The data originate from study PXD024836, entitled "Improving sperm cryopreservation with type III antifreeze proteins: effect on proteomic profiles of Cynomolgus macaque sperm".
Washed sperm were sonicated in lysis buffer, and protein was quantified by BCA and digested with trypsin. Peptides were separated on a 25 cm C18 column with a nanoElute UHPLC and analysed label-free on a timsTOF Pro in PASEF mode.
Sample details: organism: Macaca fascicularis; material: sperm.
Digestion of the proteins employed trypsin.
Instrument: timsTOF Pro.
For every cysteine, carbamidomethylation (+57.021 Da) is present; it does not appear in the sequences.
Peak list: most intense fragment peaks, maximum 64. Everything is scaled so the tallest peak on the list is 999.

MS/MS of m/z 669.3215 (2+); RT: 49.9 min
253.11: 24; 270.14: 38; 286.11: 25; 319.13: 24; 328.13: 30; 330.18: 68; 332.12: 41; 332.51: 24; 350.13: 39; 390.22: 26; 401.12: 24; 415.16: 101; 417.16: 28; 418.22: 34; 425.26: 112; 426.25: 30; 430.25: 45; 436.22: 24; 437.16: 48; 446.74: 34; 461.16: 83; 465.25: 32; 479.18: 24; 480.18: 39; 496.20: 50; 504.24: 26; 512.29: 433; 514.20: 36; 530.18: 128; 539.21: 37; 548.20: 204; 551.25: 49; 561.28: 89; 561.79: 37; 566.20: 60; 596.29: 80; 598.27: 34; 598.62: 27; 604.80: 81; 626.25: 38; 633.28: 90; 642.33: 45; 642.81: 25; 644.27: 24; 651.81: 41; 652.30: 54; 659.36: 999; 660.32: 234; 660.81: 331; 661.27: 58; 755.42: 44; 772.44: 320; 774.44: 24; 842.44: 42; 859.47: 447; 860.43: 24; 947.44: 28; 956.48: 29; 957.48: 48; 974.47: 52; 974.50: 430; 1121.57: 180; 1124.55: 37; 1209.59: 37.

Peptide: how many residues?
Its length is 11 residues.

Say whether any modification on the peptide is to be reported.
No, none to report.

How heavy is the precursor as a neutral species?
1336.628 Da. Working: subtract the proton mass 1.00728 from the m/z, then multiply by 2.

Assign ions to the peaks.
425.26 → y3 +HLR
512.29 → y4 +S
659.36 → y5 +F
772.44 → y6 +I
859.47 → y7 +S
974.50 → y8 +D
1121.57 → y9 +F
561.28 → y9^2
604.80 → y10^2 +S
479.18 → b4
566.20 → b5 +S
642.33 → y5-NH3
755.42 → y6-NH3
842.44 → y7-NH3
956.48 → y8-H2O
596.29 → y10-NH3^2
461.16 → b4-H2O
548.20 → b5-H2O
660.32 → p-H2O^2
660.81 → p-NH3^2
437.16 → internal SFDS

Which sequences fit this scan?
- ESFDSIFSHLR (very strong)

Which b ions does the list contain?
b4 and b5.

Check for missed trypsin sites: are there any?
Missed sites: 0.